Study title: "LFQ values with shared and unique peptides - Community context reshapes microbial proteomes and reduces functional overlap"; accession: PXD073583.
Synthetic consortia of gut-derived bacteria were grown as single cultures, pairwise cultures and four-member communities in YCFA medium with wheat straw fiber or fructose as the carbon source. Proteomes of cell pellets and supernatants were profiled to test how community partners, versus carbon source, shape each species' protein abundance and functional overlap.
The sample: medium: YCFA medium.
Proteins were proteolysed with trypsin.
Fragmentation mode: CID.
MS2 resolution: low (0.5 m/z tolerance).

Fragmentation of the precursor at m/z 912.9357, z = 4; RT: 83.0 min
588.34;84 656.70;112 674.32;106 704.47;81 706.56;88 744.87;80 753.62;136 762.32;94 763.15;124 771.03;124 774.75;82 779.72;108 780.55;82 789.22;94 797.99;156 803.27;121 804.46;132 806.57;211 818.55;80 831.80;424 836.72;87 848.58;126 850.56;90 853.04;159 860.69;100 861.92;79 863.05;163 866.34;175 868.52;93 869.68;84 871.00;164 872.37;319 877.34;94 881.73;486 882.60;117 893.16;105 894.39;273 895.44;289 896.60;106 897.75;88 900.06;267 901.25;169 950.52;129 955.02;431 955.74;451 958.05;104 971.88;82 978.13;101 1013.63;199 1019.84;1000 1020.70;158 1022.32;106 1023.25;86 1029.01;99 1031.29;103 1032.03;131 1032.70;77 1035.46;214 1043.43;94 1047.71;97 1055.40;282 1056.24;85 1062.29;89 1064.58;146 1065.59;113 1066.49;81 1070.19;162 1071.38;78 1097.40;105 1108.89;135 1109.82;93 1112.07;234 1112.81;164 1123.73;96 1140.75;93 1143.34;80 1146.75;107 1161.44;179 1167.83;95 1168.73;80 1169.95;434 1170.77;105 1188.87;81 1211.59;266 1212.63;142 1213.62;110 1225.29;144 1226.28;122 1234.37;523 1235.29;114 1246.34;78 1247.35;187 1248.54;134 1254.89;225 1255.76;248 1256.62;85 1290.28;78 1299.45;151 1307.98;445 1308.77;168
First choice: GHGPAWDNSLFEDNAEFGFGMLLAQNALRDEVK
How sure: 90%
Not ruled out: n/a
Chemical formula: C162H238N44O51S
Mass error: +0.9 ppm
Explained intensity: 27%
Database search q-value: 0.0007
Neutral mass: 3647.714 Da
Residues whose order the peaks leave open: G1-L10, N14-A15, G18-M21, L22-K33
Peak assignments: 1019.84 -> y18²⁺, 1234.37 -> y22²⁺, 881.73 -> y16²⁺, 1307.98 -> y23²⁺, 1169.95 -> y21²⁺, 955.02 -> y17²⁺, 872.37 -> y23³⁺, 1112.07 -> y20²⁺, 1035.46 -> b10, 871.00 -> b16²⁺, 1140.75 -> b21²⁺